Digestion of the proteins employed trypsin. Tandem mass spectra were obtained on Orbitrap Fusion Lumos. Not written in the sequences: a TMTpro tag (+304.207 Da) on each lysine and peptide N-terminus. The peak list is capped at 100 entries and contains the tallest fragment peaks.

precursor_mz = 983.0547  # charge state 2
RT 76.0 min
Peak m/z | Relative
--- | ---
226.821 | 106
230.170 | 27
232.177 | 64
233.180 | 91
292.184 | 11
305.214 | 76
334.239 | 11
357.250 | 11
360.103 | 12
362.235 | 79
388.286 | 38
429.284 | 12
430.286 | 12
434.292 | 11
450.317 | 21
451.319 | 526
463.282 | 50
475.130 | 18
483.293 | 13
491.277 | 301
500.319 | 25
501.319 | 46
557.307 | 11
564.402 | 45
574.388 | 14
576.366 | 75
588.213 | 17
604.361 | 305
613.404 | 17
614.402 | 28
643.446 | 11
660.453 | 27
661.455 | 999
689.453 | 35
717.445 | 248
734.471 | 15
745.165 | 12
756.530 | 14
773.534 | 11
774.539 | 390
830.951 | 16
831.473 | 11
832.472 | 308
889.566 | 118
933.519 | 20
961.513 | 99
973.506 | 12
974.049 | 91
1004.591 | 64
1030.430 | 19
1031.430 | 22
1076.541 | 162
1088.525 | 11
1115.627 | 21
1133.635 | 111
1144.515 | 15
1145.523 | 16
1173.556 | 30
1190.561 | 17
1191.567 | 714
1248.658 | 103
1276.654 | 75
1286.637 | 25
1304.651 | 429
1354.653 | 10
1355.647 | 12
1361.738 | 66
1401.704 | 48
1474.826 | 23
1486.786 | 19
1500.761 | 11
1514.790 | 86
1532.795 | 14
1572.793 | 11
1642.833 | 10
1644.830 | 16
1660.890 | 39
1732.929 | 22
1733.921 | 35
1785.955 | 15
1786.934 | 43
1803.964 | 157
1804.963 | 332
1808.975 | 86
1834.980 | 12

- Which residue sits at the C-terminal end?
  Lysine, written K.

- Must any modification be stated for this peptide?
  Modifications to report: none.

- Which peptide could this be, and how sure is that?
  GEIIDEDDLPIK
Estimated probability: 99%
Next best: none found

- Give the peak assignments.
  whole tag	305.214
a1	334.239
internal DED	360.103
b1	362.235
y1-NH3	434.292
y1	451.319
a2	463.282
internal DEDD	475.130
b2	491.277
y2	564.402
a3	576.366
b3	604.361
y3-H2O	643.446
y3	661.455
a4	689.453
b4	717.445
y4-H2O	756.530
y4	774.539
b5	832.472
y5	889.566
a6	933.519
b6	961.513
precursor-H2O 2+	974.049
y6	1004.591
b7	1076.541
y7-H2O	1115.627
y7	1133.635
b8-H2O	1173.556
b8	1191.567
y8	1248.658
a9	1276.654
b9-H2O	1286.637
b9	1304.651
y9	1361.738
b10	1401.704
y10	1474.826
a11	1486.786
b11	1514.790

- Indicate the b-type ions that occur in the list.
  b1, b2, b3, b4, b5, b6, b7, b8, b9, b10 and b11.

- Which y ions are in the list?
  y1, y2, y3, y4, y5, y6, y7, y8, y9 and y10.

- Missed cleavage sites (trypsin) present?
  Zero.

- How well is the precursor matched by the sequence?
  Computed m/z 983.0554, giving -0.7 ppm error.